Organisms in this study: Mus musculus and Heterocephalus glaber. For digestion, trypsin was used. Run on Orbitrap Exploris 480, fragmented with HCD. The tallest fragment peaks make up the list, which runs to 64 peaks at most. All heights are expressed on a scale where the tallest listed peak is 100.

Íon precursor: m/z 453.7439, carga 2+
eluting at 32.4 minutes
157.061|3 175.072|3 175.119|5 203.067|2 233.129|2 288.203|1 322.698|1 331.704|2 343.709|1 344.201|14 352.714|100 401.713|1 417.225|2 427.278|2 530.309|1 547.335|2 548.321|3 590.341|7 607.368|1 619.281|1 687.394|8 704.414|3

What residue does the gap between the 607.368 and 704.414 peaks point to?
Difference 97.046, in line with proline (P) (residue mass 97.053).

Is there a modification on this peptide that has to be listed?
None.

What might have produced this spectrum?
SDPYRLR
Assignment confidence: strong, 95%
Competing matches: none

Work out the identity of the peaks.
* 175.119 = y1
* 288.203 = y2
* 607.368 = y4
* 704.414 = y5
* 352.714 = y5 2+
* 203.067 = b2
* 619.281 = b5
* 427.278 = y3-NH3
* 590.341 = y4-NH3
* 687.394 = y5-NH3
* 344.201 = y5-NH3 2+
* 401.713 = y6-NH3 2+
* 175.072 = a2
* 417.225 = int(PYR)
* 530.309 = int(PYRL)

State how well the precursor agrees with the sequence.
The error is +1.5 ppm relative to the theoretical m/z of 453.7432.